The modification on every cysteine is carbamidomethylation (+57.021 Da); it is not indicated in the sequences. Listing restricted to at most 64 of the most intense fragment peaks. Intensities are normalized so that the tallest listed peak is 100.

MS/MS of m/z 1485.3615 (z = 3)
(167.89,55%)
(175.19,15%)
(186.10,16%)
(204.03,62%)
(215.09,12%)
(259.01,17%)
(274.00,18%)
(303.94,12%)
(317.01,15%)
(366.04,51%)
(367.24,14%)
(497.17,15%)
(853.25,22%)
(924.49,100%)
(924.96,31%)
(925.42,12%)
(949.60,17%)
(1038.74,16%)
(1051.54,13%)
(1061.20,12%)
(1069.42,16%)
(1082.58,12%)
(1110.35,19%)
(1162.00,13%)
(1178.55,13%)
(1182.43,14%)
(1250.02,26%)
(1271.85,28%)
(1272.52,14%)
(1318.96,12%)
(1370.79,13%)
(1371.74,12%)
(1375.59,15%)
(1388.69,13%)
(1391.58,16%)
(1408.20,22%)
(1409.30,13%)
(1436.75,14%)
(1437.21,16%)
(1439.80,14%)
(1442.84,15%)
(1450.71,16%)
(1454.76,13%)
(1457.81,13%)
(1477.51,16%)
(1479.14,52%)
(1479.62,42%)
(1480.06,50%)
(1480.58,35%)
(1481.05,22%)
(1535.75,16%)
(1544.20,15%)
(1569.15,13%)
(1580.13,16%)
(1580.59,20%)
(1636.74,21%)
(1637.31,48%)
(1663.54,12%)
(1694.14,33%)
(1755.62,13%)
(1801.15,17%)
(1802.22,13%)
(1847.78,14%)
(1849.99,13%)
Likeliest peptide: GYFNEELSEILSDPSDDTKGFFDPNTEENLTYLQLKER (fairly high)
PTMs: none | Calculated monoisotopic mass: 4453.0762 Da | Backbone bonds with an ion: 10 of 37 | Protein: Desmoplakin (DSP, P15924) | Organism: Homo sapiens | Stretches of unproven order: G1-L7, S8-E9, L11-D13, P14-D17, T18-D23, P24-T26, E27-T31, Y32-K36
Labelled peaks: [(175.19, "y1"), (303.94, "y2"), (949.60, "y7"), (1535.75, "y12"), (1847.78, "y15"), (924.49, "y15 2+"), (1272.52, "y21 2+"), (1479.14, "y25 2+"), (1801.15, "y31 2+"), (853.25, "b7"), (1069.42, "b9"), (1182.43, "b10"), (1388.69, "y11-H2O"), (1051.54, "b9-H2O"), (1580.13, "y27 2+ or b28-H2O 2+"), (1636.74, "y13 or y28 2+"), (1694.14, "b30-H2O 2+ or b30-NH3 2+")]

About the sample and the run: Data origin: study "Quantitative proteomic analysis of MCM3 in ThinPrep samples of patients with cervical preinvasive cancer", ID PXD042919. Taxonomy: Homo sapiens. Pilot clinical proteomics study testing whether proteins measured in residual ThinPrep cervical cytology samples (notably MCM3 and EVPL) can discriminate women with no lesion (NILM), ASC-US and low-grade lesion or worse (≥LSIL). These runs are the label-free DDA shotgun analyses of individual patient ThinPrep samples, measured in monthly batches on two Orbitrap instruments; targeted PRM was used for quantification. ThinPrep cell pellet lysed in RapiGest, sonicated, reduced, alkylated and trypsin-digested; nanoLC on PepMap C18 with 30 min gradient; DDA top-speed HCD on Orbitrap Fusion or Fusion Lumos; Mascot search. Sample details: material: cervical cytology cells (ThinPrep liquid-based sample); method: Orbitrap Fusion, DDA. Enzyme used for proteolysis: trypsin. Fragment tolerance: 0.5 m/z.